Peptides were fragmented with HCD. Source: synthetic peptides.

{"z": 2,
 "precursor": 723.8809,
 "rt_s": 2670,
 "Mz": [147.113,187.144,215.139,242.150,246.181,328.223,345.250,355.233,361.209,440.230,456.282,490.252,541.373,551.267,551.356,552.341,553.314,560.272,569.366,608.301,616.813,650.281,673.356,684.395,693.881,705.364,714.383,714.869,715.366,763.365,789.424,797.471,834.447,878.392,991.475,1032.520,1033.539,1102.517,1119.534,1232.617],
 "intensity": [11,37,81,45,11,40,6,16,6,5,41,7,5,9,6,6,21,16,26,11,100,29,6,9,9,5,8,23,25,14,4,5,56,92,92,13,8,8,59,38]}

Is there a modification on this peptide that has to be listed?
Yes, it is modified: carbamidomethylation on C8.

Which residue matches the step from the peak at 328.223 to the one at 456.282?
Taking the difference yields 128.059, in agreement with glutamine (Q), residue mass 128.059.

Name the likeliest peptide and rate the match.
TLLQIDIC(+57.02)EDVK
ID confidence: 0.99

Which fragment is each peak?
147.113 [y1] | 187.144 [a2] | 215.139 [b2] | 242.150 [int LQ] | 246.181 [y2] | 328.223 [b3] | 355.233 [int LLQ] | 361.209 [y3] | 456.282 [b4] | 490.252 [y4] | 541.373 [a5] | 551.267 [y9-18^2] | 551.356 [b5-18] | 552.341 [b5-17] | 560.272 [y9^2] | 569.366 [b5] | 608.301 [y10-17^2] | 616.813 [y10^2] | 650.281 [y5] | 673.356 [y11^2] | 684.395 [b6] | 714.869 [precursor-18^2] | 715.366 [precursor-17^2] | 763.365 [y6] | 797.471 [b7] | 878.392 [y7] | 991.475 [y8] | 1102.517 [y9-17] | 1119.534 [y9] | 1232.617 [y10]

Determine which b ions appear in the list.
b2, b3, b4, b5, b6 and b7.

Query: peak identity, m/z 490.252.
The ion observed at m/z 490.252 is y4. It represents the last 4 residues (EDVK), charge 1+.

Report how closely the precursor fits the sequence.
A theoretical m/z of 723.8791 puts the error at +2.5 ppm.

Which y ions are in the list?
y1, y2, y3, y4, y5, y6, y7, y8, y9, y10 and y11.